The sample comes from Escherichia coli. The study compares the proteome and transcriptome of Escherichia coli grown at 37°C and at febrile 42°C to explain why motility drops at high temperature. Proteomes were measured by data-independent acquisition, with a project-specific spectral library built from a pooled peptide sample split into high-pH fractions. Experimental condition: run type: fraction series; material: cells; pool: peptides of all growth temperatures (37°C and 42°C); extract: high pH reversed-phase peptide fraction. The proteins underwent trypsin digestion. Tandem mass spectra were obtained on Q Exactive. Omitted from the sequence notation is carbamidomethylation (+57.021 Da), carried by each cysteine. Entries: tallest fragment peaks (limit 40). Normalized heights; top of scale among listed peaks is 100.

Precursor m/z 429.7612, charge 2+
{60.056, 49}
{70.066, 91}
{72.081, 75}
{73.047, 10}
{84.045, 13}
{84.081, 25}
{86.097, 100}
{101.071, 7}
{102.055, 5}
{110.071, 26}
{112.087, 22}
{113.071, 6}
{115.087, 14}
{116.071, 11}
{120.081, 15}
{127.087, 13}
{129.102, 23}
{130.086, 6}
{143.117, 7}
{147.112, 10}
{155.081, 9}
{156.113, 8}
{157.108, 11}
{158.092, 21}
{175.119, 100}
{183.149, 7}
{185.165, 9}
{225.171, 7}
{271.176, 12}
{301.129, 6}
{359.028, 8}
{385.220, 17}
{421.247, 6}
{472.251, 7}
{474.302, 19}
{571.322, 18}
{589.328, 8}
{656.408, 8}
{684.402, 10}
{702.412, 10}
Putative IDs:
1. RLDSVLR - 99%
PTMs: none | Elemental formula: C36H67N13O11 | Mass error: -0.5 ppm | Explained intensity: 54% | Protein match: Membrane-bound lytic murein transglycosylase B (mltB, P41052) | Protein's organism: Escherichia coli | Measured neutral mass: 857.508 Da | Order not shown by the fragments: none
Matched peaks:
{60.056, 49} ?
{70.066, 91} ?
{72.081, 75} V immonium
{73.047, 10} ?
{84.045, 13} ?
{84.081, 25} ?
{86.097, 100} L/I immonium
{101.071, 7} ?
{102.055, 5} ?
{110.071, 26} ?
{112.087, 22} R-NH3 immonium
{113.071, 6} ?
{115.087, 14} ?
{116.071, 11} ?
{120.081, 15} ?
{127.087, 13} ?
{129.102, 23} ?
{130.086, 6} ?
{143.117, 7} ?
{147.112, 10} ?
{155.081, 9} ?
{156.113, 8} ?
{157.108, 11} y1-H2O
{158.092, 21} y1-NH3
{175.119, 100} y1
{183.149, 7} ?
{185.165, 9} ?
{225.171, 7} ?
{271.176, 12} y2-NH3
{301.129, 6} ?
{359.028, 8} ?
{385.220, 17} b3
{421.247, 6} parent-NH3(2+)
{472.251, 7} b4
{474.302, 19} y4
{571.322, 18} b5
{589.328, 8} y5
{656.408, 8} a6
{684.402, 10} b6
{702.412, 10} y6